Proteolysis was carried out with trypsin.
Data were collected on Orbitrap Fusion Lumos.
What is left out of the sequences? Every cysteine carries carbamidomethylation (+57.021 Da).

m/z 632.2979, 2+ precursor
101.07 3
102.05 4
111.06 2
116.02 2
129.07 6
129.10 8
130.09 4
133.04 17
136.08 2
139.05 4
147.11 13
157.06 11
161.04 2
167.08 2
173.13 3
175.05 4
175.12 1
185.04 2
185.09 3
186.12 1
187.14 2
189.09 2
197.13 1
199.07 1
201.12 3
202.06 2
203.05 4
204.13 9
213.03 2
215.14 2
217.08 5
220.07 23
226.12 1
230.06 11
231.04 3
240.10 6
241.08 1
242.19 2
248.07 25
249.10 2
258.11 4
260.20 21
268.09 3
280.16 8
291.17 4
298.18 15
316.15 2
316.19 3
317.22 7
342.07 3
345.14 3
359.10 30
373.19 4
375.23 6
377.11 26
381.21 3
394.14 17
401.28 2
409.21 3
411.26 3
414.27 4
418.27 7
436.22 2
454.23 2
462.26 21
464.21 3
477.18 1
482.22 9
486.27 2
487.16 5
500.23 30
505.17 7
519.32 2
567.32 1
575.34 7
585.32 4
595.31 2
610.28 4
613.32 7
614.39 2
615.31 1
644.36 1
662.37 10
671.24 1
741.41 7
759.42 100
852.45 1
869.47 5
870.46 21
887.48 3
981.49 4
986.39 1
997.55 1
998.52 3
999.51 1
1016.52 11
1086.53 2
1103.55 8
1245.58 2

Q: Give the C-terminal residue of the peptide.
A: K (lysine).

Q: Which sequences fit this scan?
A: CSEQPSISDIK, probability 99%

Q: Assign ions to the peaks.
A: y1+ 147.11, y2+ 260.20, y3+ 375.23, y4+ 462.26, y5+ 575.34, y6+ 662.37, y7+ 759.42, y8+ 887.48, y9+ 1016.52, y10+ 1103.55, b2+ 248.07, b3+ 377.11, b4+ 505.17, y1-H2O+ 129.10, y1-NH3+ 130.09, y2-H2O+ 242.19, y6-H2O+ 644.36, y7-H2O+ 741.41, y8-H2O+ 869.47, y8-NH3+ 870.46, y9-NH3+ 999.51, y10-NH3+ 1086.53, b2-H2O+ 230.06, b3-H2O+ 359.10, b4-H2O+ 487.16, b6-H2O+ 671.24, b9-H2O+ 986.39, a1+ 133.04, a2+ 220.07, a4+ 477.18, PS-H2O internal 167.08, SI-CO internal 173.13, PS internal 185.09, SE-CO internal 189.09, SE-H2O internal 199.07, SI internal 201.12, SE internal 217.08, QP internal 226.12, EQ-H2O internal 240.10, EQ internal 258.11, PSI-H2O internal 280.16, PSI internal 298.18, ISD internal 316.15, SEQ internal 345.14, PSISD internal 500.23, PSISDI internal 613.32, Imm-Q 101.07, Imm-E 102.05

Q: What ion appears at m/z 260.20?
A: Peak at m/z 260.20, assigned y2+: the last 2 residues (IK), charge 1+.

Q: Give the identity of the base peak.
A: The annotation at m/z 759.42 is y7+, which stands for the last 7 residues (PSISDIK), charge 1+.

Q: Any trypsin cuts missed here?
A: Zero missed sites.

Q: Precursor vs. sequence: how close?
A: Theoretical m/z 632.2979; mass error 0.0 ppm.